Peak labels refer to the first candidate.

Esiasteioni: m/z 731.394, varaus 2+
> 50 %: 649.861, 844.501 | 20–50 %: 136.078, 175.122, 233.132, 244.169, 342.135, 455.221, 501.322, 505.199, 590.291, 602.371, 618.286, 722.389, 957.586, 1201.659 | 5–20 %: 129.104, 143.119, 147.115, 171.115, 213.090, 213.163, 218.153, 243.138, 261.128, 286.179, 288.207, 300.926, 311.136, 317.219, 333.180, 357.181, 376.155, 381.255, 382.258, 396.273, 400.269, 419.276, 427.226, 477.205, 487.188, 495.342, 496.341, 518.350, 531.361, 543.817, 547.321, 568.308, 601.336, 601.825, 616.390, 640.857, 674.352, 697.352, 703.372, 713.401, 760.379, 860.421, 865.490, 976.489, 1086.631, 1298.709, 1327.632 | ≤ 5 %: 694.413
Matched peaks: 175.122 y1, 501.322 y4, 602.371 y5, 844.501 y7, 957.586 y8, 1086.631 y9, 543.817 y9++, 1201.659 y10, 601.336 y10++, 1298.709 y11, 649.861 y11++, 261.128 b2, 376.155 b3, 505.199 b4, 618.286 b5, 860.421 b7, 713.401 y6-H2O, 640.857 y11-H2O++, 487.188 b4-H2O, 233.132 a2, 477.205 a4, 590.291 a5, 722.389 p-H2O++, 213.090 internal PD, 243.138 internal EI, 342.135 internal PDE, 455.221 internal PDEI, 568.308 internal PDEIL, 697.352 internal PDEILE, 136.078 imm. Y
Assignment: YPDEILETPTKR, high
Elemental formula: C65H104N16O22 | Intensity explained: 73% | Residues the ladder does not order: L6-E7, P9-K11

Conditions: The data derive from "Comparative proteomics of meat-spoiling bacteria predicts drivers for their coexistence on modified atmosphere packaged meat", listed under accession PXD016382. Sample details: material: bacterial cells; medium: meat simulation medium; time: exponential growth phase. Cleavage enzyme: trypsin. These are HCD spectra acquired on Q Exactive HF-X.